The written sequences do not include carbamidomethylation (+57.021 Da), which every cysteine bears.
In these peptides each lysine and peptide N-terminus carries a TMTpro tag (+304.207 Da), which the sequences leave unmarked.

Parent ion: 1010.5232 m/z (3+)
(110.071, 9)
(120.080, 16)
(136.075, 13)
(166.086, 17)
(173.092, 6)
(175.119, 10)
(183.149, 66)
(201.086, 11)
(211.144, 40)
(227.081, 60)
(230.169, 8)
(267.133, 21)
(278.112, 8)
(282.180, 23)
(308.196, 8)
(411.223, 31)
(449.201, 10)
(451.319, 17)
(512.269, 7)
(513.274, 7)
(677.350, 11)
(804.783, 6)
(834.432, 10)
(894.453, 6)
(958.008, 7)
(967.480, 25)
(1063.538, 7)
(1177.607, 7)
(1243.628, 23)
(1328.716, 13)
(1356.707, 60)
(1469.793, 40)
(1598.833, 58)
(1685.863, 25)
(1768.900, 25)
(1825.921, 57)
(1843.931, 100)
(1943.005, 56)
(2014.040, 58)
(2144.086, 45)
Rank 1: EDRFDYLLIESTGVAEPLPIAETF
Conf.: confident
PTMs: only the fixed ones
Formula: C133[13C]7H214N28[15N]2O44
Calculated mass: 3028.5606 Da
Intensity explained: 81%
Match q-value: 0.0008
Precursor neutral mass: 3028.548 Da
Cleavage: one end was not made by the enzyme
Order not fixed by the main ion series: E1-D5, Y6-L7, T12-G13, E16-L18, P19-E22
Peak labels:
(110.071, 9) unassigned
(120.080, 16) immonium F
(136.075, 13) immonium Y
(166.086, 17) y1
(173.092, 6) internal AE-CO
(175.119, 10) unassigned
(183.149, 66) internal PL-CO
(201.086, 11) internal AE
(211.144, 40) internal PL
(227.081, 60) unassigned
(230.169, 8) unassigned
(267.133, 21) y2
(278.112, 8) unassigned
(282.180, 23) internal PIA
(308.196, 8) internal PLP
(411.223, 31) internal AEPL
(449.201, 10) y4-H2O
(451.319, 17) unassigned
(512.269, 7) internal PIAET
(513.274, 7) unassigned
(677.350, 11) y6
(804.783, 6) unassigned
(834.432, 10) unassigned
(894.453, 6) unassigned
(958.008, 7) unassigned
(967.480, 25) b5
(1063.538, 7) b16-NH3²⁺
(1177.607, 7) unassigned
(1243.628, 23) b7
(1328.716, 13) a8
(1356.707, 60) b8
(1469.793, 40) b9
(1598.833, 58) b10
(1685.863, 25) b11
(1768.900, 25) b12-H2O
(1825.921, 57) b13-H2O
(1843.931, 100) b13
(1943.005, 56) b14
(2014.040, 58) b15
(2144.086, 45) unassigned

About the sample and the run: Digestion enzyme: trypsin. Spectrometer: Orbitrap Exploris 480. Fragment m/z values are singly charged equivalents where a charge could be assigned, and as recorded otherwise.